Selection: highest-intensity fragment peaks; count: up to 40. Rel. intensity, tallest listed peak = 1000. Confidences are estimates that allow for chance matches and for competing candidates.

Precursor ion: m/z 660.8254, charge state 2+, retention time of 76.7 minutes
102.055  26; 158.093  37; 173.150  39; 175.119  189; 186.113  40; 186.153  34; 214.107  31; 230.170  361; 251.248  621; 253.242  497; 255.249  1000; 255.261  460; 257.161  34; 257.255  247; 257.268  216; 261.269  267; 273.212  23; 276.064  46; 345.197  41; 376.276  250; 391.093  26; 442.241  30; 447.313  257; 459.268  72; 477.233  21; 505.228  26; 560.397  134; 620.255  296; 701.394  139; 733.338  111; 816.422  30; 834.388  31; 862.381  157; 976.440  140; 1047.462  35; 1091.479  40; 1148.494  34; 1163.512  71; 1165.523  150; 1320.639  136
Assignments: 102.055 (immonium E) | 158.093 (y1-NH3) | 175.119 (y1) | 230.170 (tag ion) | 257.161 (y2-NH3) | 345.197 (b1) | 442.241 (y4-NH3) | 459.268 (y4) | 477.233 (a2) | 505.228 (b2) | 620.255 (b3) | 701.394 (y6) | 733.338 (b4) | 816.422 (y7) | 834.388 (a5) | 862.381 (b5) | 1047.462 (b7) | 1320.639 (prec)
Ranked matches:
  [TMT6plex]-DC[Carbamidomethyl]DLENAVR | almost certain, 99%
Mods: a TMT 6/10/11-plex tag on the N-terminus and carbamidomethylation on C2 | Precursor mass error: +1.5 ppm | Order not shown by the fragments: N6-A7

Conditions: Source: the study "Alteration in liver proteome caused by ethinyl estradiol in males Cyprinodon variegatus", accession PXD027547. The sample analysed here came from Cyprinodon variegatus. Conditions of this sample: run type: fraction series; material: liver; sex: male; TMT mix: 5 ethinyl estradiol 100 ng/L pools and 5 solvent control (DMSO) pools; time: 7 days exposure. enzyme=trypsin. The peptides were measured on LTQ Orbitrap Elite.